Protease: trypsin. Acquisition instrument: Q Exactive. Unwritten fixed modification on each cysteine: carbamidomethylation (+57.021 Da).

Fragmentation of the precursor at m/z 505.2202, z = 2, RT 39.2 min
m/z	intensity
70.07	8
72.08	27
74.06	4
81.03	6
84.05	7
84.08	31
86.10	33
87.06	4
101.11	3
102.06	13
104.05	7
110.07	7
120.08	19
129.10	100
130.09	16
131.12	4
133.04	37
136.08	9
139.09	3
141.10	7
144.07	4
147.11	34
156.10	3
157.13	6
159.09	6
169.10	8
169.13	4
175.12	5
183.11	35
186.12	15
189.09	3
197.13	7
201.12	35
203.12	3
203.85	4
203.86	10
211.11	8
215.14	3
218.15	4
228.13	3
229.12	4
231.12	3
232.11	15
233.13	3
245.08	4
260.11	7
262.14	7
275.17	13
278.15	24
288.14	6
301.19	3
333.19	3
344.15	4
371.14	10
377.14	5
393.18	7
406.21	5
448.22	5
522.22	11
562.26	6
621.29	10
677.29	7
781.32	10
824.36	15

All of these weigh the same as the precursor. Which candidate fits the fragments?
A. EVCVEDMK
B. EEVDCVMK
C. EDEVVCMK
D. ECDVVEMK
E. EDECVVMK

The answer is A.

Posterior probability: 99%
Assigned peaks: 72.08: imm V, 84.05: imm E-H2O, 84.08: imm K-NH3, 101.11: imm K, 102.06: a1, 104.05: imm M, 129.10: y1-H2O, 130.09: y1-NH3, 133.04: imm C(cam), 147.11: y1, 201.12: a2, 211.11: b2-H2O, 229.12: b2, 278.15: y2, 344.15: int(VED), 371.14: b3-H2O, 393.18: y3, 522.22: y4, 621.29: y5, 781.32: y6